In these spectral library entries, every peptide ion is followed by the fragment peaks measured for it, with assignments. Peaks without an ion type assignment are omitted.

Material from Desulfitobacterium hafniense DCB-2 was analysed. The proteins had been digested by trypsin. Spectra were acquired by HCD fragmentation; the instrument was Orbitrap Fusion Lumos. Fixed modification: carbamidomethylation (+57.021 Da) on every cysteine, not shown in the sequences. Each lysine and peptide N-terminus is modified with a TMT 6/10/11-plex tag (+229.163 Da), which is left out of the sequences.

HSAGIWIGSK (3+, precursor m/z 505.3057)
m/z 159.09 (I 68) immonium W
m/z 218.63 (I 1) b2-H2O(2+)
m/z 227.64 (I 2) b2(2+)
m/z 230.17 (I 24) tag ion
m/z 254.15 (I 2) b3-H2O(2+)
m/z 263.16 (I 2) b3(2+)
m/z 272.18 (I 8) int(IW-CO)
m/z 291.67 (I 10) b4(2+)
m/z 300.17 (I 1) int(IW)
m/z 339.24 (I 3) a1
m/z 348.21 (I 1) b5(2+)
m/z 367.23 (I 13) b1
m/z 376.28 (I 13) y1
m/z 426.27 (I 2) a2
m/z 436.26 (I 1) b2-H2O
m/z 441.25 (I 4) b6(2+)
m/z 454.27 (I 10) b2
m/z 463.31 (I 19) y2
m/z 497.31 (I 3) a3
m/z 497.79 (I 2) b7(2+)
m/z 502.32 (I 5) y3-H2O
m/z 507.29 (I 2) b3-H2O
m/z 520.33 (I 100) y3
m/z 525.30 (I 14) b3
m/z 554.33 (I 3) a4
m/z 564.32 (I 2) b4-H2O
m/z 582.33 (I 77) b4
m/z 615.41 (I 1) y4-H2O
m/z 633.42 (I 25) y4
m/z 667.42 (I 31) a5
m/z 695.41 (I 53) b5
m/z 819.50 (I 4) y5
m/z 853.50 (I 6) a6
m/z 881.49 (I 7) b6
Match confidence: confident

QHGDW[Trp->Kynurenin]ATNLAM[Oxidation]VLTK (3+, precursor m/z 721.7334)
m/z 110.07 (I 5) immonium H
m/z 185.13 (I 4) int(LA)
m/z 195.09 (I 4) int(HG)
m/z 200.14 (I 7) int(NL-CO)
m/z 216.10 (I 11) int(TN)
m/z 219.08 (I 12) int(AM[Oxidation])
m/z 219.12 (I 12) int(M[Oxidation]V-CO)
m/z 228.14 (I 6) int(NL)
m/z 230.17 (I 37) tag ion
m/z 247.11 (I 4) int(M[Oxidation]V)
m/z 248.15 (I 7) b2(2+)
m/z 276.66 (I 4) b3(2+)
m/z 318.15 (I 5) int(AM[Oxidation]V)
m/z 329.18 (I 6) int(TNL)
m/z 330.24 (I 8) a1
m/z 332.17 (I 3) int(LAM[Oxidation])
m/z 334.18 (I 17) b4(2+)
m/z 358.23 (I 28) b1
m/z 376.28 (I 44) y1
m/z 420.21 (I 8) b5-H2O(2+)
m/z 429.21 (I 42) b5(2+)
m/z 455.73 (I 8) b6-H2O(2+)
m/z 459.32 (I 4) y2-H2O
m/z 464.73 (I 31) b6(2+)
m/z 467.30 (I 8) a2
m/z 477.33 (I 100) y2
m/z 495.29 (I 31) b2
m/z 506.25 (I 36) b7-H2O(2+)
m/z 515.26 (I 14) b7(2+)
m/z 552.32 (I 8) b3
m/z 563.27 (I 25) b8-H2O(2+)
m/z 563.77 (I 26) b8-NH3(2+)
m/z 572.28 (I 39) b8(2+)
m/z 572.40 (I 4) y3-H2O
m/z 590.41 (I 93) y3
m/z 619.82 (I 7) b9-H2O(2+)
m/z 620.31 (I 11) b9-NH3(2+)
m/z 628.82 (I 28) b9(2+)
m/z 655.33 (I 5) b10-H2O(2+)
m/z 655.83 (I 6) b10-NH3(2+)
m/z 656.33 (I 7) b10-NH3(2+) iso1
m/z 664.34 (I 10) b10(2+)
m/z 667.34 (I 39) b4
m/z 689.48 (I 41) y4
m/z 772.52 (I 42) y5-CH4SO
m/z 836.52 (I 12) y5
m/z 843.56 (I 38) y6-CH4SO
m/z 857.42 (I 19) b5
m/z 900.46 (I 6) a6
m/z 907.56 (I 7) y6
m/z 928.46 (I 15) b6
m/z 956.65 (I 4) y7-CH4SO
m/z 1011.49 (I 10) b7-H2O
m/z 1029.51 (I 7) b7
m/z 1125.54 (I 5) b8-H2O
m/z 1143.55 (I 20) b8
m/z 1228.63 (I 3) a9
m/z 1229.64 (I 3) a9 iso1
m/z 1256.63 (I 7) b9
m/z 1327.67 (I 4) b10
m/z 1328.67 (I 6) b10 iso1
Match confidence: probable

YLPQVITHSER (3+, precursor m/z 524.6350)
m/z 110.07 (I 100) immonium H
m/z 136.08 (I 15) immonium Y
m/z 175.12 (I 11) y1
m/z 230.17 (I 40) tag ion
m/z 264.63 (I 3) y4(2+)
m/z 365.24 (I 2) a1
m/z 391.20 (I 6) y3
m/z 393.24 (I 13) b1
m/z 451.27 (I 2) int(VITH)
m/z 478.33 (I 3) a2
m/z 506.32 (I 40) b2
m/z 528.26 (I 7) y4
m/z 629.31 (I 19) y5
m/z 703.44 (I 5) a4
m/z 731.44 (I 17) b4
m/z 742.39 (I 10) y6
m/z 802.51 (I 2) a5
m/z 830.50 (I 5) b5
m/z 841.46 (I 5) y7
Match confidence: confident

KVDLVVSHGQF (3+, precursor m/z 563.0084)
m/z 101.07 (I 6) immonium Q
m/z 110.07 (I 100) immonium H
m/z 120.08 (I 10) immonium F
m/z 166.09 (I 5) y1
m/z 230.17 (I 32) tag ion
m/z 276.14 (I 11) y2-H2O
m/z 277.12 (I 13) y2-NH3
m/z 401.27 (I 46) b3(2+)
m/z 457.81 (I 26) b4(2+)
m/z 507.35 (I 48) b5(2+)
m/z 556.88 (I 36) b6(2+)
m/z 591.39 (I 18) b7-H2O(2+)
m/z 600.40 (I 43) b7(2+)
m/z 600.90 (I 49) b7(2+) iso1
m/z 801.53 (I 6) b3
m/z 914.61 (I 5) b4
m/z 1013.69 (I 9) b5
m/z 1181.78 (I 7) b7-H2O
Match confidence: probable

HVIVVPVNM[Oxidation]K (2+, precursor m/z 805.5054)
m/z 110.07 (I 3) immonium H
m/z 169.14 (I 5) int(VP-CO)
m/z 185.17 (I 4) int(VI-CO)
m/z 197.13 (I 3) int(VP)
m/z 213.16 (I 3) int(VI)
m/z 230.17 (I 100) tag ion
m/z 311.17 (I 5) int(PVN)
m/z 312.23 (I 5) int(VIV)
m/z 339.24 (I 24) a1
m/z 359.25 (I 2) y1-NH3
m/z 367.23 (I 74) b1
m/z 376.28 (I 14) y1
m/z 438.31 (I 14) a2
m/z 459.32 (I 13) y2-CH4SO
m/z 466.30 (I 69) b2
m/z 551.39 (I 6) a3
m/z 573.36 (I 18) y3-CH4SO
m/z 579.39 (I 58) b3
m/z 650.46 (I 6) a4
m/z 672.43 (I 4) y4-CH4SO
m/z 678.46 (I 51) b4
m/z 749.53 (I 5) a5
m/z 769.48 (I 66) y5-CH4SO
m/z 773.50 (I 5) precursor-CH4SO(2+)
m/z 777.52 (I 23) b5
m/z 833.48 (I 6) y5
m/z 868.55 (I 15) y6-CH4SO
m/z 932.56 (I 1) y6
m/z 967.62 (I 6) y7-CH4SO
m/z 1080.71 (I 8) y8-CH4SO
m/z 1179.77 (I 4) y9-CH4SO
Match confidence: probable
Could also be: HVIVVP[Oxidation]VNMK [unlikely]